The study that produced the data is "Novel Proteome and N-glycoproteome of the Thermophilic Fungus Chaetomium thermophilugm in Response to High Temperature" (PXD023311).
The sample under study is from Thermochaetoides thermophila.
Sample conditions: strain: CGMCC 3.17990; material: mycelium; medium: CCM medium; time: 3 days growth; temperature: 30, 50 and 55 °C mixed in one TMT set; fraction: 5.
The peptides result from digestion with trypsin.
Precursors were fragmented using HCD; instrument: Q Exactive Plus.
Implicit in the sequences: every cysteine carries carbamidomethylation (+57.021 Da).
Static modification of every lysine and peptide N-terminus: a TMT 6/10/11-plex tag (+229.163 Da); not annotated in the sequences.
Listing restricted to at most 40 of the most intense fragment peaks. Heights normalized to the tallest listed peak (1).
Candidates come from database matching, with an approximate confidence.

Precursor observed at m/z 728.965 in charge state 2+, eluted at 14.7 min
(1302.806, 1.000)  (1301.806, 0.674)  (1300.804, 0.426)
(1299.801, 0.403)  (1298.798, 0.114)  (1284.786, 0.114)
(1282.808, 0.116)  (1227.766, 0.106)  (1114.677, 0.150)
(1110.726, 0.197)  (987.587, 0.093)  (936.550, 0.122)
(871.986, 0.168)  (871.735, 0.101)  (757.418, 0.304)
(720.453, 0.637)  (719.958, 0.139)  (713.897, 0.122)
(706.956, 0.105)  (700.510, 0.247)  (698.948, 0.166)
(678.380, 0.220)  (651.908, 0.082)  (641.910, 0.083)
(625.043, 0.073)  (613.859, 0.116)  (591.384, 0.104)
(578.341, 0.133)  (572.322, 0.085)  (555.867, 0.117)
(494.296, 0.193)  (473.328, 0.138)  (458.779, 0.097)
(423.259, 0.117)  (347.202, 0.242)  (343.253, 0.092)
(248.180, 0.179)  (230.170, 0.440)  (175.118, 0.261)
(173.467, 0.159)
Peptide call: LKPIAEATR, very strong
Modified residues: only the fixed ones | Molecular formula: C60[13C]8H119N15[15N]2O17 | Calculated mass: 1455.9179 Da | Bonds covered: 5 of 8 | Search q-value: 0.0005 | Protein's organism: Chaetomium thermophilum | Precursor neutral mass: 1455.915 Da
Peaks accounted for: 175.12 = y1, 230.17 = whole tag, 343.25 = b1, 347.20 = y3, 555.87 = b6 2+, 591.38 = b7 2+, 641.91 = b8 2+, 700.51 = b2, 719.96 = p-H2O 2+, 720.45 = p-NH3 2+, 757.42 = y7, 1110.73 = b6, 1114.68 = y8, 1282.81 = b8